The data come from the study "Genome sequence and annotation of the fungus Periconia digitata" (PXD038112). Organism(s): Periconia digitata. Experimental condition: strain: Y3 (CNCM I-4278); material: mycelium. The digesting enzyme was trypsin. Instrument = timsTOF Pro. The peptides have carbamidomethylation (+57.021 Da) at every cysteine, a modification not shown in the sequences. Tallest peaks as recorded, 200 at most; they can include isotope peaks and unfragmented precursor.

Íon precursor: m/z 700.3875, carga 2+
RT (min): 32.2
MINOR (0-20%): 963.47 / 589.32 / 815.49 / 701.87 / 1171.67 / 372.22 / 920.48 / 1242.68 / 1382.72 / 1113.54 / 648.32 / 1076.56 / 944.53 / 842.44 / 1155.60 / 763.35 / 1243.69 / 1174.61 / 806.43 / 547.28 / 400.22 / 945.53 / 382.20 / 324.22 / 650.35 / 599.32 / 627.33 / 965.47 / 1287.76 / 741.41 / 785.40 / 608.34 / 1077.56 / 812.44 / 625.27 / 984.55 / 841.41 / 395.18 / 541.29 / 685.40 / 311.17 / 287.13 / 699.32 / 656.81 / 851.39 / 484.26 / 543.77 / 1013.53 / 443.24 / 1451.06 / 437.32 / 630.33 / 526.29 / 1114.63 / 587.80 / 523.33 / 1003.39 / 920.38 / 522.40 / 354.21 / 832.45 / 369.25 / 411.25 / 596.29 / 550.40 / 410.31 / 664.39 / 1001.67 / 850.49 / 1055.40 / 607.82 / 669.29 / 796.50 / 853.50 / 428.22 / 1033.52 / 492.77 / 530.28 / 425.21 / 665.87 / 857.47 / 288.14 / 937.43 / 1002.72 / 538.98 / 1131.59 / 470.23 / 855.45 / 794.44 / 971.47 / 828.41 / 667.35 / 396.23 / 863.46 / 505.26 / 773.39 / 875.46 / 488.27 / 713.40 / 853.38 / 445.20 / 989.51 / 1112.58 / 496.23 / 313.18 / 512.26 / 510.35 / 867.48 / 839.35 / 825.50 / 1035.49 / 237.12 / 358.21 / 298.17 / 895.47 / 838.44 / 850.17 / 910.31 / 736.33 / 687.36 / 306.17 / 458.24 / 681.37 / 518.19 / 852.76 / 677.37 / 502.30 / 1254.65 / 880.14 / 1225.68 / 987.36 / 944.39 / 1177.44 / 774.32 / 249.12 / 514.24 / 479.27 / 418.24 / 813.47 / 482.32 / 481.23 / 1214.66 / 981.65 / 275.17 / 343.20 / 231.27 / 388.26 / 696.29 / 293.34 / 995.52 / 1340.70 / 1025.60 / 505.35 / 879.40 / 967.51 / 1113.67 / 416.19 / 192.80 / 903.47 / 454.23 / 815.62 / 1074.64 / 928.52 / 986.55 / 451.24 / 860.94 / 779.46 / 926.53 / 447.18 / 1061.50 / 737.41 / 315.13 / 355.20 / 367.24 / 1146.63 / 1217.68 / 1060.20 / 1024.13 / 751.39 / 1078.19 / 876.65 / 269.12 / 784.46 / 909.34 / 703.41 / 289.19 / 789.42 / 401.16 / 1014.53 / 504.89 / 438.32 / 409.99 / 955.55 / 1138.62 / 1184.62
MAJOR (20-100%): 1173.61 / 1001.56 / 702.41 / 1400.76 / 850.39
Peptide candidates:
  LLPLLSDTPSTSR [0.99]
PTMs: none; Chemical formula: C61H106N16O21; Calculated monoisotopic mass: 1398.7718 Da; Error: -8.1 ppm; Matched intensity: 34%; Bond coverage: 9 of 12; From protein: ER membrane protein complex subunit 2 (PDIGIT_LOCUS14661, A0A9W4XRE0); Taxon: Periconia digitata; Measured neutral mass: 1398.760 Da
Annotated peaks: {"324.22": "b3", "437.32": "b4", "438.32": "b4 M+1", "522.40": "a5", "526.29": "int(PLLSD)", "547.28": "y5", "550.40": "b5", "627.33": "int(PLLSDT)", "630.33": "y6-H2O", "648.32": "y6", "763.35": "y7", "850.39": "y8", "851.39": "y8 M+1", "853.50": "b8", "963.47": "y9", "1076.56": "y10", "1077.56": "y10 M+1", "1138.62": "b11", "1155.60": "y11-H2O", "1173.61": "y11", "1174.61": "y11 M+1", "1225.68": "b12"}